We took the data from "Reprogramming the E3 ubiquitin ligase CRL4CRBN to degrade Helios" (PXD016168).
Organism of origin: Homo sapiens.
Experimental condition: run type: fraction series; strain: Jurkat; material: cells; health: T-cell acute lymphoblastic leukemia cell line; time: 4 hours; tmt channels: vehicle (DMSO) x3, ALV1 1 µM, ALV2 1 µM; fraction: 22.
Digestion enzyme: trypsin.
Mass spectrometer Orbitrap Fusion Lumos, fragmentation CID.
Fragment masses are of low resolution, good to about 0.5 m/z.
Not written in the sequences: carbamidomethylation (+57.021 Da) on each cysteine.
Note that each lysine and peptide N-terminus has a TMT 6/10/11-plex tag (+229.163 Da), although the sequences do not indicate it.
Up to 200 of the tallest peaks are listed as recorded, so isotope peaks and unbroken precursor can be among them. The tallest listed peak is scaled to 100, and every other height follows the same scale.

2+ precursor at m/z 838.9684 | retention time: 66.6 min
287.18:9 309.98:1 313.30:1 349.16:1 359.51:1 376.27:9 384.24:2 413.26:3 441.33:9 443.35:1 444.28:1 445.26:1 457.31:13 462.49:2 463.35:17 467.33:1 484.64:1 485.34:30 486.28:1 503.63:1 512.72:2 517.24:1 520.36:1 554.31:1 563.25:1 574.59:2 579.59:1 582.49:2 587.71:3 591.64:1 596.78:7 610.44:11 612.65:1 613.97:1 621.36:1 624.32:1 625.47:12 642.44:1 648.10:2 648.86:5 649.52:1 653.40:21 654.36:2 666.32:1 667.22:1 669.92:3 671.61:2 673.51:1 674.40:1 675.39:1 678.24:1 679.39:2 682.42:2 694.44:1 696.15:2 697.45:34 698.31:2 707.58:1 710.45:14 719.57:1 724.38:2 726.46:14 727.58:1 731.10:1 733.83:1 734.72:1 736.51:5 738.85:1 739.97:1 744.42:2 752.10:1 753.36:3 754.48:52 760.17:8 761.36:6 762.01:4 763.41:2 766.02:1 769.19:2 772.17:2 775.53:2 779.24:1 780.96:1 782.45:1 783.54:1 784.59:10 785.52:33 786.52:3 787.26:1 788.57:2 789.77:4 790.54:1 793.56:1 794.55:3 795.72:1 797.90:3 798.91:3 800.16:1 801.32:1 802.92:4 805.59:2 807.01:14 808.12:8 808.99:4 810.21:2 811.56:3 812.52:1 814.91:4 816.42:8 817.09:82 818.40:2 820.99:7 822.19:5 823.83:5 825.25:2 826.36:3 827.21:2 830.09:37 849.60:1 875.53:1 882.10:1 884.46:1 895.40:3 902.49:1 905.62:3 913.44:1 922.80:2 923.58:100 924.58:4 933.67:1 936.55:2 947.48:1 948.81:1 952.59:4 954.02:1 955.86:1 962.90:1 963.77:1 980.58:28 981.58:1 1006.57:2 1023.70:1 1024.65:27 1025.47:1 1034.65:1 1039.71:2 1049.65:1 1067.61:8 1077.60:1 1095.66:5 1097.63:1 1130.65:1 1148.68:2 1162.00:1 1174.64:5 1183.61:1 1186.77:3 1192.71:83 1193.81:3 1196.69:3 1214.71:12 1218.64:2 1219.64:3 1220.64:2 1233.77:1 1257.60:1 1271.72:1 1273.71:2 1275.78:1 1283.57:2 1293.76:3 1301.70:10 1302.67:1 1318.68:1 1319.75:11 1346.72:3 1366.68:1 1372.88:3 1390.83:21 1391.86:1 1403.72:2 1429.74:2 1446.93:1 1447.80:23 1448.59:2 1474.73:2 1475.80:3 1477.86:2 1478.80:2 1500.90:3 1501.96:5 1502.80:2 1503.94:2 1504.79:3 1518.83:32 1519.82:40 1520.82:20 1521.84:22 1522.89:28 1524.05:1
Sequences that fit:
- GPTPATPESFSK, secure
Formula: C70[13C]8H123N15[15N]2O23 | Precursor error: +2.1 ppm | Protein match: Centromere protein F (CENPF, P49454) | Location: 2944-2955
Interpreted peaks:
b1 287.18
y1 376.27
b2 384.24
a3 457.31
y6²⁺ 462.49
y2 463.35
b3 485.34
b3 13C 486.28
y3 610.44
a5 625.47
b5 653.40
b5 13C 654.36
y4 697.45
y4 13C 698.31
a6 726.46
b6-H2O 736.51
b6 754.48
y5 826.36
y5 13C 827.21
precursor-H2O²⁺ 830.09
y6-H2O 905.62
y6 923.58
y6 13C 924.58
a8 952.59
b8 980.58
b8 13C 981.58
y7-H2O 1006.57
y7 1024.65
y7 13C 1025.47
b9 1067.61
y8 1095.66
y9-H2O 1174.64
y9 1192.71
y9 13C 1193.81
b10-H2O 1196.69
b10 1214.71
y10 1293.76
b11 1301.70
b11 13C 1302.67
y11-H2O 1372.88
y11 1390.83
y11 13C 1391.86